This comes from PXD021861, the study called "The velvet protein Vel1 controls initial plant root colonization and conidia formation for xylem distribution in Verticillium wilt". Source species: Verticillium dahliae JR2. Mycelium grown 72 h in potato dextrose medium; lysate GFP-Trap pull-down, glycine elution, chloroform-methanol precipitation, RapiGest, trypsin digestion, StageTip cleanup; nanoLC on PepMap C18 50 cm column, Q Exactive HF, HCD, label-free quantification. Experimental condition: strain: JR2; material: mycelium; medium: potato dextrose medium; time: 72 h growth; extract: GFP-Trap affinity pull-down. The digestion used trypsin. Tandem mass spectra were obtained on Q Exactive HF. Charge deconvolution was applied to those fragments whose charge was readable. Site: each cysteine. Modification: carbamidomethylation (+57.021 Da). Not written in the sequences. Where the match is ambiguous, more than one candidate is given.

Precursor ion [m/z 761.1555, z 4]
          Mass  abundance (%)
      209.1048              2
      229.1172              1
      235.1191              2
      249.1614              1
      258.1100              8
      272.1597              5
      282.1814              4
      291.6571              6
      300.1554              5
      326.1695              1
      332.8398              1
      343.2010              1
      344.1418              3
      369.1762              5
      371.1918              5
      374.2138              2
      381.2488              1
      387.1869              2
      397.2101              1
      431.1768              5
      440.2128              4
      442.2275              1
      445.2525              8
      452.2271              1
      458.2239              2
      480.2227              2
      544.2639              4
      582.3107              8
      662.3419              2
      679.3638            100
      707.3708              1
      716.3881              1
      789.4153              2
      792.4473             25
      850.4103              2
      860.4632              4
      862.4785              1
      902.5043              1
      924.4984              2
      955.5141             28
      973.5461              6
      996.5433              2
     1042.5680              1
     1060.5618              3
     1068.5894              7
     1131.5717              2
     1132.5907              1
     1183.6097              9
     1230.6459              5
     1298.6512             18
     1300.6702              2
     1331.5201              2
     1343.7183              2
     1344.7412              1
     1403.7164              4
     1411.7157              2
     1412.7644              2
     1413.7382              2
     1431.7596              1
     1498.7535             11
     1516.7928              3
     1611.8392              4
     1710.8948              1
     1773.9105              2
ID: SLADALAAEAHPALVLSIDDLYLPHAAQR
Probability correct: 99%
Modifications: none | Elemental formula: C136H217N37O42 | Calculated monoisotopic mass: 3040.5982 Da | Precursor mass error: -1.7 ppm | Bonds covered: 17 of 28 | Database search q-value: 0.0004 | Observed mass: 3040.593 Da | Order not shown by the fragments: S1-A3, L6-H11, P12-L14, A27-R29
What each peak is:
int AH	209.1048
int ID	229.1172
int HP	235.1191
int ADA	258.1100
b3+	272.1597
int PAL	282.1814
y5++	291.6571
int LAD	300.1554
int IDD	344.1418
b4-H2O+	369.1762
int LADA	371.1918
y3+	374.2138
int PALV	381.2488
b4+	387.1869
int SIDD	431.1768
b5-H2O+	440.2128
y4+	445.2525
b5+	458.2239
y5+	582.3107
y6-NH3+	662.3419
y6+	679.3638
y7+	792.4473
y8+	955.5141
y18++	996.5433
y9+	1068.5894
y10+	1183.6097
b24++	1230.6459
y11+	1298.6512
y12+	1411.7157
b15-H2O+	1412.7644
y13+	1498.7535
y14+	1611.8392
y15+	1710.8948